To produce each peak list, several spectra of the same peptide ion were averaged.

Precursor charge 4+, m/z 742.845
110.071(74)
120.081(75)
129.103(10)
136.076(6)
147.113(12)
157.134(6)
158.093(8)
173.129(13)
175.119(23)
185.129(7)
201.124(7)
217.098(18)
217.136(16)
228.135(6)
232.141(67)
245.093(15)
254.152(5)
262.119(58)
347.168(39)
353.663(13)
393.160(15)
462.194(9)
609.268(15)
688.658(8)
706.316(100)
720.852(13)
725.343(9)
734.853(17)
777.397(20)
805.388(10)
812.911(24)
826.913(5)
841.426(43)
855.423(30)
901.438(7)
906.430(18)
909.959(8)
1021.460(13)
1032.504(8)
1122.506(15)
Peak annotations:
110.071  H immonium
120.081  F immonium
157.134  int LA-CO
158.093  y1-NH3+
173.129  int TV-CO
175.119  y1+
185.129  int LA
201.124  int TV
228.135  int GGL
232.141  y2+
245.093  b2-NH3+
262.119  b2+
347.168  y3+
353.663  y6++
393.160  b3+
462.194  y4+
609.268  y5+
706.316  y6+
805.388  y7+
855.423  y16-NH3++
906.430  y8+
1021.460  y9+
1122.506  y10+
First choice: FNMLASC(+47.98)GQGAGGLLLAGHTDTVPFDDGR - high, 90%
PTMs: trioxidation on C7
Molecular formula: C125H194N36O44S2
Backbone bonds with an ion: 12 of 28
Residues the ladder does not order: F1-N2, L4-H19

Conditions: Sample source (organism): Escherichia coli. Frag. method: HCD.